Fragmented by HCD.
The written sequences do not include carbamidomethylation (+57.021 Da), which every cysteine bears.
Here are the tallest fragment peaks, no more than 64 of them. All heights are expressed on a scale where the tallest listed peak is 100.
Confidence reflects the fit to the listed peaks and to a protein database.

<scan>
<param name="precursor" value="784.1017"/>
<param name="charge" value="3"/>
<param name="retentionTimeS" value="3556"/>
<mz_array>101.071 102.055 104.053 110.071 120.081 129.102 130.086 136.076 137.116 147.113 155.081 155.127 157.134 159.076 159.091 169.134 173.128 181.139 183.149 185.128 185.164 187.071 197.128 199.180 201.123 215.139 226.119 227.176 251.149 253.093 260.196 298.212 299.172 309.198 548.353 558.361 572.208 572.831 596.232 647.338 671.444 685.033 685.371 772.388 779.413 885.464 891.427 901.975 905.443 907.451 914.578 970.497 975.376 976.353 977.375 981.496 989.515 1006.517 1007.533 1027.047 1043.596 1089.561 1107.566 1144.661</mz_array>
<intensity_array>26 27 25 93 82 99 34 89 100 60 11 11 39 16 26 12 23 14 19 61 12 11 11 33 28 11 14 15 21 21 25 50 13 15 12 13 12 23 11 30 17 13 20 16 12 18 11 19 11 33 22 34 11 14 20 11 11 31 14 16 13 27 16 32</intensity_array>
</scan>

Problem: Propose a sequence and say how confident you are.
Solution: ALILHDDEVTVTEDKINALIK
Estimated confidence: 99%
Other contenders: none

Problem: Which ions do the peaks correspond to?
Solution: 129.102 is y1-H2O | 110.071 is Imm-H | 185.128 is b2 | 147.113 is y1 | 298.212 is b3 | 157.134 is a2 | 130.086 is y1-NH3 | 970.497 is y17^2+ | 199.180 is int LI-CO | 907.451 is b8 | 1144.661 is y10 | 1006.517 is b9 | 201.123 is int VT | 1089.561 is b10-H2O | 102.055 is Imm-E | 260.196 is y2 | 572.831 is y10^2+ | 173.128 is int VT-CO | 914.578 is y8 | 251.149 is int LH | 253.093 is int HD | 685.371 is y18^3+ isotope | 901.975 is y16^2+ | 671.444 is y6 | 1027.047 is y18^2+ | 1107.566 is b10 | 227.176 is int LI | 685.033 is y18^3+ | 1043.596 is y9 | 299.172 is int INA | 558.361 is y5 | 548.353 is b5 | 989.515 is b18^2+